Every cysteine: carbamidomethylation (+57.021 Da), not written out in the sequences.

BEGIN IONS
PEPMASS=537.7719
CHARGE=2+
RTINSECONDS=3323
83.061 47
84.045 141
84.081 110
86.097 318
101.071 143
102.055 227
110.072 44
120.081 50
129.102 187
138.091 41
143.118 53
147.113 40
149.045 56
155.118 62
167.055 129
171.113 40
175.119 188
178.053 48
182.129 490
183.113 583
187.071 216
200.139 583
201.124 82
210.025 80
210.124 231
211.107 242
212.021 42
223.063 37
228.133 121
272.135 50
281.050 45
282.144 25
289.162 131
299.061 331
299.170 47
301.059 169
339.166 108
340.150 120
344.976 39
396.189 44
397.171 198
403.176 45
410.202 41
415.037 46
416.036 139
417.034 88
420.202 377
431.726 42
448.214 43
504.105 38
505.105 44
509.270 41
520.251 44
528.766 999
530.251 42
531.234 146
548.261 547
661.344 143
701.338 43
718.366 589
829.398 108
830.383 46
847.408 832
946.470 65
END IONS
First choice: QVEGLQMNR [99%]
Molecular formula: C43H75N15O15S
Intensity explained: 69%
Fragment annotation: 84.045: imm E-18; 86.097: imm L/I; 101.071: a1; 102.055: imm E; 143.118: int GL-28; 171.113: int GL; 175.119: y1; 187.071: int EG; 200.139: a2; 210.124: b2-18; 211.107: b2-17; 228.133: b2; 272.135: y2-17; 289.162: y2; 299.170: int GLQ; 339.166: b3-18; 340.150: b3-17; 396.189: b4-18; 397.171: b4-17; 403.176: y3-17; 420.202: y3; 509.270: b5-18; 528.766: prec-18^2; 530.251: y4-18; 531.234: y4-17; 548.261: y4; 661.344: y5; 701.338: y6-17; 718.366: y6; 829.398: y7-18; 830.383: y7-17; 847.408: y7; 946.470: y8

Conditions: Origin (species): Arabidopsis thaliana. The sample: strain: Col-0; material: flower buds. Digested with trypsin. Tandem mass spectra were obtained on Q Exactive.